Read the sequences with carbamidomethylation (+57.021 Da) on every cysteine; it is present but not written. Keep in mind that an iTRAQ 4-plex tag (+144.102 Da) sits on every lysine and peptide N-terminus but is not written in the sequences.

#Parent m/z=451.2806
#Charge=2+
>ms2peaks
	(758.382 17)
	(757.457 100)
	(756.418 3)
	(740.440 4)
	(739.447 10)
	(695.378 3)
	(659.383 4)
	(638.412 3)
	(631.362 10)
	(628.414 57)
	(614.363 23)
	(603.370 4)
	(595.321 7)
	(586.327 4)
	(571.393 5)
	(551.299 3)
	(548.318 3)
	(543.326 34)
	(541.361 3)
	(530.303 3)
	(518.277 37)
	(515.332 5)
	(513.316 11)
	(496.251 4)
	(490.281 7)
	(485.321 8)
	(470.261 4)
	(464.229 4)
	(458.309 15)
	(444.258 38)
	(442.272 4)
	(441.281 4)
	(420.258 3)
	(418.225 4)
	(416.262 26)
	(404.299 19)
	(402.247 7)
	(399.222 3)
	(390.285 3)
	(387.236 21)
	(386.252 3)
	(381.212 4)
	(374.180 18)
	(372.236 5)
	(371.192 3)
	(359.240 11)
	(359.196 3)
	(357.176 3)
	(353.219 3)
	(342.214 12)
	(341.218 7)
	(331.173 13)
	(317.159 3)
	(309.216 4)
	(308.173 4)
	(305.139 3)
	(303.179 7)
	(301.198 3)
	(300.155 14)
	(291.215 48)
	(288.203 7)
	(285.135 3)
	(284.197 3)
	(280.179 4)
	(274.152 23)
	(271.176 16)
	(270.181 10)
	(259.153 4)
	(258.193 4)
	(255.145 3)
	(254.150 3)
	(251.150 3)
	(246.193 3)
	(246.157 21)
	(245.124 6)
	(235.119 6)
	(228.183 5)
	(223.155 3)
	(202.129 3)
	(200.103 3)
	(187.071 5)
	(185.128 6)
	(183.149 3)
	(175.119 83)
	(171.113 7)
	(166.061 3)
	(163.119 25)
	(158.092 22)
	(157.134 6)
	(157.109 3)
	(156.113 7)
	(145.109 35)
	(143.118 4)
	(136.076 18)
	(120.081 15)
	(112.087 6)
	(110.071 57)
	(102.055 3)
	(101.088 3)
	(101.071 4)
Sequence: EGIVALR (confidence 99%)
Modified residues: only the fixed ones | Chemical formula: C37[13C]3H72N11[15N]O11 | Mass error: -5.3 ppm | Matched intensity: 43% | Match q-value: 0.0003 | Observed mass: 900.547 Da
Ions assigned: 102.055 (immonium E) | 112.087 (immonium R-17) | 145.109 (whole tag) | 157.109 (y1-18) | 158.092 (y1-17) | 175.119 (y1) | 246.157 (a1) | 270.181 (int GIV) | 271.176 (y2-17) | 274.152 (b1) | 284.197 (int IVA) | 288.203 (y2) | 303.179 (a2) | 331.173 (b2) | 341.218 (int GIVA) | 342.214 (y3-17) | 359.240 (y3) | 416.262 (a3) | 441.281 (y4-17) | 444.258 (b3) | 458.309 (y4) | 515.332 (a4) | 543.326 (b4) | 571.393 (y5) | 614.363 (b5) | 628.414 (y6)

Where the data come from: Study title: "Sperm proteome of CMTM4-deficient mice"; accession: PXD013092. Sampled organism(s): Mus musculus. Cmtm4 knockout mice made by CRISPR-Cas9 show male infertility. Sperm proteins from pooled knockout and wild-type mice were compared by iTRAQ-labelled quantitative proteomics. Sample conditions: material: sperm; itraq mix: Cmtm4 knockout and wild type. Proteins were proteolysed with trypsin. Note that the instrument was Q Exactive.